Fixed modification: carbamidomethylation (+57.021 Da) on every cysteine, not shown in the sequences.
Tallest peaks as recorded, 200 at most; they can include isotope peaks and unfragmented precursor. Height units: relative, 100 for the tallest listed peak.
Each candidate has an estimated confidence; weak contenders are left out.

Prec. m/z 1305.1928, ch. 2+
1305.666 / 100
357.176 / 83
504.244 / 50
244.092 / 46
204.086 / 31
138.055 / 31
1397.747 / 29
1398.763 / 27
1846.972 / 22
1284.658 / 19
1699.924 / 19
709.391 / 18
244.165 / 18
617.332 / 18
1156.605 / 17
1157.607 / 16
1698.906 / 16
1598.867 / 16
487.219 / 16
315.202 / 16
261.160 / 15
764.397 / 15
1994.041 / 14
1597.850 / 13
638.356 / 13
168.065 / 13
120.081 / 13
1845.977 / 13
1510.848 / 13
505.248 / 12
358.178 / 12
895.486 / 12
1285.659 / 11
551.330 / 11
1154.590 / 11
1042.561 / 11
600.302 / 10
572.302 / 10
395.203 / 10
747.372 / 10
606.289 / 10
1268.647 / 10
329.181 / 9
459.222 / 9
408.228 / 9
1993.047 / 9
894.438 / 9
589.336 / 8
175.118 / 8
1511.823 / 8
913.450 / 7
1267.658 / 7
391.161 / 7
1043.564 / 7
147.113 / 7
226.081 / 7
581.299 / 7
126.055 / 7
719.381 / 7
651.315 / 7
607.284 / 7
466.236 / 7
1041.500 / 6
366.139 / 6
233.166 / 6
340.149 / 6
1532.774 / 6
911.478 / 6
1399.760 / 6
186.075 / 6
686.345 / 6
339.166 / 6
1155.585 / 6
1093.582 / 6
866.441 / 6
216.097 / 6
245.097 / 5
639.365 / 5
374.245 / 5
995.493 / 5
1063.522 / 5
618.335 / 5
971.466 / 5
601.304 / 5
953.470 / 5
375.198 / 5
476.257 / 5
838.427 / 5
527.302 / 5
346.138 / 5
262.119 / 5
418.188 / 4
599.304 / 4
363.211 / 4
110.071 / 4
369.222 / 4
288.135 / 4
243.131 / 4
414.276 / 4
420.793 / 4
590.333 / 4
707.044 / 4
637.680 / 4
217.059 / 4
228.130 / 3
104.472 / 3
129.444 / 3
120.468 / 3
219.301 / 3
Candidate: NELFLFFTSILQNFSVASHVAPK
Confidence: 99%
Not ruled out: nothing close
Bond coverage: 20 of 22
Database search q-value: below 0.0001
From protein: Cytochrome P450 (Cyp2b10, G3X8Q9)
Organism: Mus musculus
Observed mass: 2608.371 Da
Residues the ladder does not order: N1-E2, S15-V16
Fragment matches: 110.071 imm(H), 120.081 imm(F), 147.113 y1, 216.097 a2, 226.081 b2-H2O, 233.166 int. LF-CO, 243.131 int. EL, 244.092 b2, 244.165 y2, 245.097 b2 M+1, 261.160 int. LF, 262.119 int. NF, 315.202 y3, 329.181 a3, 339.166 b3-H2O, 340.149 b3-NH3, 357.176 b3, 358.178 b3 M+1, 374.245 int. LFL, 395.203 int. VASH, 408.228 int. FLF, 414.276 y4, 487.219 b4-NH3, 504.244 b4, 505.248 b4 M+1, 551.330 y5, 589.336 a5, 600.302 b5-NH3, 601.304 b5-NH3 M+1, 617.332 b5, 618.335 b5 M+1, 638.356 y6, 639.365 y6 M+1, 709.391 y7, 747.372 b6-NH3, 764.397 b6, 894.438 b7-NH3, 895.486 y9, 911.478 b7, 995.493 b8-NH3, 1042.561 y10, 1043.564 y10 M+1, 1156.605 y11, 1157.607 y11 M+1, 1267.658 y12-NH3, 1284.658 y12, 1285.659 y12 M+1, 1397.747 y13, 1510.848 y14, 1597.850 y15, 1598.867 y15 M+1, 1698.906 y16, 1699.924 y16 M+1, 1845.977 y17, 1846.972 y17 M+1, 1993.047 y18, 1994.041 y18 M+1

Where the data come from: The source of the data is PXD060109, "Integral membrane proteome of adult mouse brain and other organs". The origin of the sample is Mus musculus. Conditions of this sample: genotype: wild type; material: lung; extract: integral membrane fraction (carbonate-extracted); time: adult. The proteins underwent trypsin digestion.